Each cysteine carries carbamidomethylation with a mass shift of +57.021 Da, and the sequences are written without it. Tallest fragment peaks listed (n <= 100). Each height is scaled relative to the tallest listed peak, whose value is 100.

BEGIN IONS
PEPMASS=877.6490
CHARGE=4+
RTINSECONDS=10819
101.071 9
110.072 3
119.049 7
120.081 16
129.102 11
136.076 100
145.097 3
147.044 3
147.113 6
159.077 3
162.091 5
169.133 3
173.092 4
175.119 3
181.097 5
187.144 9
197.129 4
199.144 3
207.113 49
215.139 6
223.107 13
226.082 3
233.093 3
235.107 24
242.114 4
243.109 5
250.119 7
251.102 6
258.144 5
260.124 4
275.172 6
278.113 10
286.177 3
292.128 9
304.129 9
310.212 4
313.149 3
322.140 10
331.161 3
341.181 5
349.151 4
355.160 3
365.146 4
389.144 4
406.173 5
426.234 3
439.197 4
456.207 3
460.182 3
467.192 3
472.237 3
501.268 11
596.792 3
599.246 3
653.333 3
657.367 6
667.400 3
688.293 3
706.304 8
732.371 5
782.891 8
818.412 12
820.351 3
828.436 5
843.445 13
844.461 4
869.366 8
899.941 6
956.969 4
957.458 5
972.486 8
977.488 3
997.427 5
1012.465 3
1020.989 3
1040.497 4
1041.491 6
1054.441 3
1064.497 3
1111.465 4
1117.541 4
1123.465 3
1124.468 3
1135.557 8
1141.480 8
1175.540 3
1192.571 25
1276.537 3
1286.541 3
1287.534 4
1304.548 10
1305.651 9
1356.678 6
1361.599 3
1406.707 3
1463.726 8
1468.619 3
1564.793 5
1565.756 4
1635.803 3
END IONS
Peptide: SFSYNPDKDSYYQNYATGTLGYEWRPEQK [confident]
PTMs: none; Chemical formula: C159H219N39O52; Precursor mass error: -0.6 ppm; Share of listed intensity explained: 81%; Bond coverage: 22 of 28; Protein: TonB-dependent vitamin B12 receptor (L490_4280, A0ABR4RIZ5); Location: 199-227; Species: Bordetella bronchiseptica; Measured neutral mass: 3506.567 Da; Stretches of unproven order: S1-F2, Y4-N5, P6-D9, P26-E27
Labelled peaks:
147.113  y1+
275.172  y2+
501.268  y4+
657.367  y5+
843.445  y6+
972.486  y7+
1135.557  y8+
1192.571  y9+
596.792  y9++
1305.651  y10+
653.333  y10++
1406.707  y11+
1463.726  y12+
732.371  y12++
1564.793  y13+
782.891  y13++
1635.803  y14+
818.412  y14++
899.941  y15++
956.969  y16++
1020.989  y17++
235.107  b2+
322.140  b3+
599.246  b5+
1054.441  b9+
1141.480  b10+
1304.548  b11+
129.102  y1-H2O+
258.144  y2-NH3+
1117.541  y8-H2O+
1175.540  y9-NH3+
1012.465  y17-NH3++
304.129  b3-H2O+
467.192  b4-H2O+
1123.465  b10-H2O+
1124.468  b10-NH3+
1286.541  b11-H2O+
1287.534  b11-NH3+
207.113  a2+
145.097  int. AT-CO
159.077  int. TG
173.092  int. AT
187.144  int. TL-CO
197.129  int. TL-H2O
215.139  int. TL
223.107  int. SY-CO
233.093  int. SY-H2O
242.114  int. TGT-H2O
243.109  int. QN
250.119  int. YN-CO
251.102  int. SY
260.124  int. TGT
278.113  int. YN
292.128  int. YQ
313.149  int. KDS-H2O
331.161  int. KDS
341.181  int. PDK
349.151  int. NYA
355.160  int. PEQ
365.146  int. SYN
406.173  int. YQN
456.207  int. PDKD
706.304  int. PDKDSY
101.071  imm. Q
120.081  imm. F
136.076  imm. Y

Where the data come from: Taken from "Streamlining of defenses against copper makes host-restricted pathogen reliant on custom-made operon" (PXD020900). The sample comes from Bordetella bronchiseptica. Conditions of this sample: material: cells; medium: Stainer-Scholte medium. Enzyme: trypsin. Spectrometer: Q Exactive.